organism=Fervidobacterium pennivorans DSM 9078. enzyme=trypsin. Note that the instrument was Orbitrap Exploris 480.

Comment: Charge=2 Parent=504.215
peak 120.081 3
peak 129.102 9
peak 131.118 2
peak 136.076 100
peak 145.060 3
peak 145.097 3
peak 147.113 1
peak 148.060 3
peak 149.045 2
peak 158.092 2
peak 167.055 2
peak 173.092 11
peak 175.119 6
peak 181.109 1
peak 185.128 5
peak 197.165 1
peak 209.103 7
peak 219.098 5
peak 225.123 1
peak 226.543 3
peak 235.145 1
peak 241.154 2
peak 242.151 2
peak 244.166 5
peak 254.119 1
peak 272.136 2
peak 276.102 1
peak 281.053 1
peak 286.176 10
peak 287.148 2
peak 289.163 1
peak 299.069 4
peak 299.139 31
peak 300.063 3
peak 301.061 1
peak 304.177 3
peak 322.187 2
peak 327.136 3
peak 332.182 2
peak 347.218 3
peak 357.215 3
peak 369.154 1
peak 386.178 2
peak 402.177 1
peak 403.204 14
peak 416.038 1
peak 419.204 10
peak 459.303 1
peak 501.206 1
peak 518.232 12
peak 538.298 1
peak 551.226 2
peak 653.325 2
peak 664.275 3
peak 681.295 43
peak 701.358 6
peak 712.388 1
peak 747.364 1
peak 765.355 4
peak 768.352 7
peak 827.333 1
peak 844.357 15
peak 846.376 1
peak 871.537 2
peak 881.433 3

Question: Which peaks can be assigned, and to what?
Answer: 175.12 [y_1 +R] | 289.16 [y_2 +N] | 403.20 [y_3 +N] | 518.23 [y_4 +D] | 681.30 [y_5 +Y] | 844.36 [y_6 +Y] | 327.14 [b_2 +YY] | 158.09 [y_1-NH3] | 272.14 [y_2-NH3] | 386.18 [y_3-NH3] | 501.21 [y_4-NH3] | 827.33 [y_6-NH3] | 299.14 [a_2] | 136.08 [Y immonium]

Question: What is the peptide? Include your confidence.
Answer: YYYDNNR
Estimated probability: 99%